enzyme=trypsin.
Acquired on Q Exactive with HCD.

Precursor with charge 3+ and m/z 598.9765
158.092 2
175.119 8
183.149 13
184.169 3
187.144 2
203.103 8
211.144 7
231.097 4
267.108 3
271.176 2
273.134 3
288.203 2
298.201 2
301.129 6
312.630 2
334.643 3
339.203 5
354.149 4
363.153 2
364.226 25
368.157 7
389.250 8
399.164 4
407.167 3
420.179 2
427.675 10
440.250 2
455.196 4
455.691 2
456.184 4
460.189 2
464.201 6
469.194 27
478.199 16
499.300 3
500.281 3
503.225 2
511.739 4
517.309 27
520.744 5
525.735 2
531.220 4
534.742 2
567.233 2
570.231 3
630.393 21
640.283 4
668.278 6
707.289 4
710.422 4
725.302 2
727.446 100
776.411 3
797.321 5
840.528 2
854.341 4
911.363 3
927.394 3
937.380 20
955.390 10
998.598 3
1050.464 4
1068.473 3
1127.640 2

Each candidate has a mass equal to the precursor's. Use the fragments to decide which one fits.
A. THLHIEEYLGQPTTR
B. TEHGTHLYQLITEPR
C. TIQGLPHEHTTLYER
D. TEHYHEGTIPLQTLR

Result: D, TEHYHEGTIPLQTLR.

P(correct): 0.99
Labelled peaks:
y1+: 175.12
y2+: 288.20
y3+: 389.25
y4+: 517.31
y5+: 630.39
y6+: 727.45
y6++: 364.23
y7+: 840.53
y9+: 998.60
y10+: 1127.64
b2+: 231.10
b3+: 368.16
b4+: 531.22
b5+: 668.28
b5++: 334.64
b6+: 797.32
b6++: 399.16
b7+: 854.34
b7++: 427.68
b8+: 955.39
b8++: 478.20
b9+: 1068.47
b9++: 534.74
y1-NH3+: 158.09
y2-NH3+: 271.18
y4-H2O+: 499.30
y4-NH3+: 500.28
y6-NH3+: 710.42
b8-H2O+: 937.38
b8-H2O++: 469.19
b9-H2O+: 1050.46
b9-H2O++: 525.74
a2+: 203.10
a4+: 503.23
a5+: 640.28
a8+: 927.39
int(IP-CO): 183.15
int(IP): 211.14
int(EH): 267.11
int(HY-CO): 273.13
int(HY): 301.13
int(PLQ): 339.20
int(PLQT): 440.25
int(EHYH): 567.23